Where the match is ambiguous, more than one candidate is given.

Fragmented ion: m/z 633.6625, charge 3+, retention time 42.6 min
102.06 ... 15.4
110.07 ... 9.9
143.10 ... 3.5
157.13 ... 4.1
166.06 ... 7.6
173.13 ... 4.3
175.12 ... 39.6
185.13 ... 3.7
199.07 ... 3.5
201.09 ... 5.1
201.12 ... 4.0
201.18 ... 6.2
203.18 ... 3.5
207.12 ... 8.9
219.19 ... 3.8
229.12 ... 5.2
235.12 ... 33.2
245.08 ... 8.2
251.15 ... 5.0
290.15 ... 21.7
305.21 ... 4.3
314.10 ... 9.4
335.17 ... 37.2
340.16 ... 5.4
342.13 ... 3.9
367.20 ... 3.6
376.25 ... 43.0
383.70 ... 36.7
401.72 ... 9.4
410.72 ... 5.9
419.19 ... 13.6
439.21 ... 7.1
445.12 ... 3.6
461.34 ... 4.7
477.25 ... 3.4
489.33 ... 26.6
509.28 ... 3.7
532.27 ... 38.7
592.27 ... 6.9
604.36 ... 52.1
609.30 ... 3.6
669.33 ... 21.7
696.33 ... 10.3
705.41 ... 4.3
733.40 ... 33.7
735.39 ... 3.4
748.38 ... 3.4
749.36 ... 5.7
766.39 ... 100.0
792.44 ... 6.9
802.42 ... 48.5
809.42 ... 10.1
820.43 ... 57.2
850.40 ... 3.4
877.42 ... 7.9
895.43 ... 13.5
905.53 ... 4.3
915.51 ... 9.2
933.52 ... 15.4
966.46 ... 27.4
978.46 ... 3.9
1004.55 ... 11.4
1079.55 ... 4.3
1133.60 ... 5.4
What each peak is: 175.12 (y1), 290.15 (y2), 419.19 (y3), 532.27 (y4), 669.33 (y5), 335.17 (y5²⁺), 766.39 (y6), 383.70 (y6²⁺), 895.43 (y7), 966.46 (y8), 1079.55 (y9), 376.25 (b1), 489.33 (b2), 604.36 (b3), 733.40 (b4), 820.43 (b5), 933.52 (b6), 1004.55 (b7), 1133.60 (b8), 748.38 (y6-H2O), 749.36 (y6-NH3), 877.42 (y7-H2O), 439.21 (y7-H2O²⁺), 802.42 (b5-H2O), 915.51 (b6-H2O), 461.34 (a2), 705.41 (a4), 792.44 (a5), 905.53 (a6), 157.13 (int. LA-CO), 173.13 (int. SL-CO), 185.13 (int. LA), 201.09 (int. AE), 201.12 (int. SL), 207.12 (int. PH-CO), 229.12 (int. LD), 235.12 (int. PH), 245.08 (int. DE), 251.15 (int. HL), 477.25 (int. EPHL), 592.27 (int. PHLED), 102.06 (imm(E)), 110.07 (imm(H)), 305.21 (cleaved tag)
Possible peptides:
* (itraq8)-ALDESLAEPHLEDR: 0.99
Modifications: an iTRAQ 8-plex tag on the N-terminus
Chemical formula: C74[13C]7H131N22[15N]O29
Calculated monoisotopic mass: 1897.9688 Da
Mass error: -1.7 ppm
Bond coverage: 13 of 13

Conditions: The sample comes from Rattus rattus. Experimental condition: material: INS-1E insulinoma cells; strain: INS-1E. The sample was digested using trypsin. MS2 spectra: HCD, acquired on LTQ Orbitrap Velos.